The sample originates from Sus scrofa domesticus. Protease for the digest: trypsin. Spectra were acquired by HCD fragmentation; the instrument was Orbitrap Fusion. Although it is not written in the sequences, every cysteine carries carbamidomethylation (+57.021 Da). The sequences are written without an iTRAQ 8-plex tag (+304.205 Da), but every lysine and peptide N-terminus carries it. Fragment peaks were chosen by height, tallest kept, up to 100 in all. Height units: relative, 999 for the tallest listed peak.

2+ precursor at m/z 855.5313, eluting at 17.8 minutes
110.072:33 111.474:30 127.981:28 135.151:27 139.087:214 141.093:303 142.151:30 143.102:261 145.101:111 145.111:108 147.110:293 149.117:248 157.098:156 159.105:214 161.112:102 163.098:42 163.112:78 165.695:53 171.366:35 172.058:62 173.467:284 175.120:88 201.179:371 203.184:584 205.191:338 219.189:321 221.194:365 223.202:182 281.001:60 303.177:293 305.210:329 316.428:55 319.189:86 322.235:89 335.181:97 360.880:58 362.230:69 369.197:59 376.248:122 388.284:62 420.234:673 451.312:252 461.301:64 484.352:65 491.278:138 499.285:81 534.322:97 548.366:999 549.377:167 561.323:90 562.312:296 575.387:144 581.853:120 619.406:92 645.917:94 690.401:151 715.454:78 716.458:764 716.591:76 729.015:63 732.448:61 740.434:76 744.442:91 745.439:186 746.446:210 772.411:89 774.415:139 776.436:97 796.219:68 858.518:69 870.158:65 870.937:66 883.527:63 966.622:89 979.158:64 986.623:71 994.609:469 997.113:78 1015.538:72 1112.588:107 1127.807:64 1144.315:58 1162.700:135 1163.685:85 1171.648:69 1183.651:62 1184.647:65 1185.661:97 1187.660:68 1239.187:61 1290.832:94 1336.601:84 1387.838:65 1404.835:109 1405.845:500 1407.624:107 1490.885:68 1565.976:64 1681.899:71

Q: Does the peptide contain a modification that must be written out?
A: None to report.

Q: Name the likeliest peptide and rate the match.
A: DAAKPAPK
Conf.: 99%

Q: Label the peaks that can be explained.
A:
- y1 +K, 451.31
- y2 +P, 548.37
- y3 +A, 619.41
- y4 +P, 716.46
- y7 +AAK, 1290.83
- y7^2, 645.92
- b1 +D, 420.23
- b2 +A, 491.28
- b3 +A, 562.31
- b4 +K, 994.61
- b6 +PA, 1162.70
- b6^2, 581.85
- a3, 534.32
- a4, 966.62
- cleaved tag, 305.21